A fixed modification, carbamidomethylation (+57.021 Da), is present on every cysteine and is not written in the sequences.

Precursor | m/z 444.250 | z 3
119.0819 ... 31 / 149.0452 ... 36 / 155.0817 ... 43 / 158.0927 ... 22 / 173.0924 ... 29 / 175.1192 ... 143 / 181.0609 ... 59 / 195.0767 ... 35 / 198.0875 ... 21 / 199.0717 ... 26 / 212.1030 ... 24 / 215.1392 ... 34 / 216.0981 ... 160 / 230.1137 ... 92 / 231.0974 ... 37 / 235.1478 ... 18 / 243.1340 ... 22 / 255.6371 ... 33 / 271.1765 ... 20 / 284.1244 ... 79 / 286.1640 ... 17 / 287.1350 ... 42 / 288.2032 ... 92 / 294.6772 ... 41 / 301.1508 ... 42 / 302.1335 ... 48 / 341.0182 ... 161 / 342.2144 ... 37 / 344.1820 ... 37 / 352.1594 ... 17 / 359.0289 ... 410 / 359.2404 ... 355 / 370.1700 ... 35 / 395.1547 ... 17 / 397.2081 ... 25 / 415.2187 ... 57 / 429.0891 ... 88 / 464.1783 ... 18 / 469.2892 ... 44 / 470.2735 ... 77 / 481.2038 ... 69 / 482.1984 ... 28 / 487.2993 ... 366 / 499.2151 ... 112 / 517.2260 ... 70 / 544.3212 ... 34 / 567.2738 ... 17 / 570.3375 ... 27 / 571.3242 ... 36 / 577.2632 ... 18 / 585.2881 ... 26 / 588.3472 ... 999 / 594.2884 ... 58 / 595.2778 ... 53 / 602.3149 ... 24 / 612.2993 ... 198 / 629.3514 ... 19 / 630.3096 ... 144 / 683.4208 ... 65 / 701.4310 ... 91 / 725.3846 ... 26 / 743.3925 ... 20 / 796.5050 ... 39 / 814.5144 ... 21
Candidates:
1. SQATELITQALR, 99%
Modified residues: none | Formula: C56H99N17O20 | Backbone bonds with an ion: 9 of 11 | Observed mass: 1329.728 Da | Order taken from the database: S1-Q2, T4-E5
Assignments: y1 = 175.1192, y2 = 288.2032, y3 = 359.2404, y4 = 487.2993, y5 = 588.3472, y5++ = 294.6772, y6 = 701.4310, y7 = 814.5144, b2 = 216.0981, b3 = 287.1350, b5 = 517.2260, b6 = 630.3096, b7 = 743.3925, y1-NH3 = 158.0927, y2-NH3 = 271.1765, y3-NH3 = 342.2144, y4-H2O = 469.2892, y4-NH3 = 470.2735, y5-H2O = 570.3375, y5-NH3 = 571.3242, y5-NH3++ = 286.1640, y6-H2O = 683.4208, y7-H2O = 796.5050, b2-H2O = 198.0875, b2-NH3 = 199.0717, b4-H2O = 370.1700, b5-H2O = 499.2151, b6-H2O = 612.2993, b7-H2O = 725.3846, a6 = 602.3149, internal AT-H2O = 155.0817, internal AT = 173.0924, internal TQ-H2O = 212.1030, internal IT = 215.1392, internal TQ = 230.1137, internal TE = 231.0974, internal EL = 243.1340, internal ATE-H2O = 284.1244, internal QAT = 301.1508, internal ATE = 302.1335, internal TEL = 344.1820, internal ATEL = 415.2187

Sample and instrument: The sample under study is from Homo sapiens. Fragmentation method: HCD.